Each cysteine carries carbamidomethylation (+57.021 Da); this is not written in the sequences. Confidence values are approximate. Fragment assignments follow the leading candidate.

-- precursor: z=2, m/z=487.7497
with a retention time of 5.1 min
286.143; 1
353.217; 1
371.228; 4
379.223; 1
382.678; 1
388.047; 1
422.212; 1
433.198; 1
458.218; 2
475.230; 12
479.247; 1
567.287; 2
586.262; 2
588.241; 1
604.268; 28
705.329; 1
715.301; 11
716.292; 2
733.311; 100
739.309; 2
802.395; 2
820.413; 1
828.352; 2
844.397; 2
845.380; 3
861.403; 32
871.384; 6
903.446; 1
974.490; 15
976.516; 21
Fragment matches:
* 353.22 = b3-H2O
* 371.23 = b3
* 475.23 = y4
* 586.26 = y5-H2O
* 604.27 = y5
* 715.30 = y6-H2O
* 716.29 = y6-NH3
* 733.31 = y6
* 861.40 = y7
* 974.49 = p
Match: LKEEGNER
ID confidence: 0.99
Elemental formula: C39H67N13O16
Explained intensity: 79%
Source protein: Tetratricopeptide repeat protein 1 (Ttc1, Q91Z38)
Taxon: Mus musculus
Observed mass: 973.485 Da
Order not fixed by the main ion series: G5-R8

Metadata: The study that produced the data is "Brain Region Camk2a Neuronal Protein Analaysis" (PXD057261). The analysed material came from Mus musculus. Experimental condition: extract: BONCAT-labelled protein enrichment (DBCO beads). Digest: trypsin. Run on timsTOF Pro.